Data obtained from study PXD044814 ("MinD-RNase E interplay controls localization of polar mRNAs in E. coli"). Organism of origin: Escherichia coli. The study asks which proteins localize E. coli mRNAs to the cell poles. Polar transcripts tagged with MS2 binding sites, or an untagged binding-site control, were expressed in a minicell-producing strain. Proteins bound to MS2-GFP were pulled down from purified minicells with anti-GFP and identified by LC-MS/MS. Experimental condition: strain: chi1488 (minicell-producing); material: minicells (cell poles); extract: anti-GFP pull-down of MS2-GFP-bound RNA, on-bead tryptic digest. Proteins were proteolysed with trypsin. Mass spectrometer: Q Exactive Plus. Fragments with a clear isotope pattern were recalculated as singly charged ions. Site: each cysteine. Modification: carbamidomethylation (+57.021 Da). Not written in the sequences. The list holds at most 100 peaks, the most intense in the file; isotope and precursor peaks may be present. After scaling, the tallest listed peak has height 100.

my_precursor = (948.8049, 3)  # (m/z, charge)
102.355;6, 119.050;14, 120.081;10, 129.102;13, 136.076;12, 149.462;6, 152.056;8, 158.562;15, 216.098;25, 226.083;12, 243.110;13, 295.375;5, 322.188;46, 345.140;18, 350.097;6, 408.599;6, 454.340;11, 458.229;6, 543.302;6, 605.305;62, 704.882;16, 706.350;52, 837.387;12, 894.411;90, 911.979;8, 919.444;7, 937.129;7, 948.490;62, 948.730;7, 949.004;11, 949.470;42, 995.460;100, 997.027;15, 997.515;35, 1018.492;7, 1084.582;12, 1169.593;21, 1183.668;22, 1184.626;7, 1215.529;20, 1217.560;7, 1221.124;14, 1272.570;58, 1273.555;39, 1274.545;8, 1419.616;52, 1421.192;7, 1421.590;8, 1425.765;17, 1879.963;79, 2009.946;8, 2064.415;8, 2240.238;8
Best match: KVLIEATSNQVNQFGGYTGMTPADFR (90%)
Mods: none
Chemical formula: C125H194N34O40S
Intensity explained: 52%
Bonds covered: 12 of 25
Source protein: D-tagatose-1,6-bisphosphate aldolase subunit GatZ (gatZ, Q8X7H4)
Taxon: Escherichia coli
Measured neutral mass: 2843.393 Da
Matched peaks:
Imm-F	120.08
Imm-Y	136.08
internal NQ	243.11
y2	322.19
b4	454.34
y5	605.31
b13-NH3++	704.88
y6	706.35
y7	837.39
y8	894.41
y9	995.46
b10	1084.58
b11	1183.67
y11	1215.53
y12	1272.57
y13	1419.62
b13	1425.77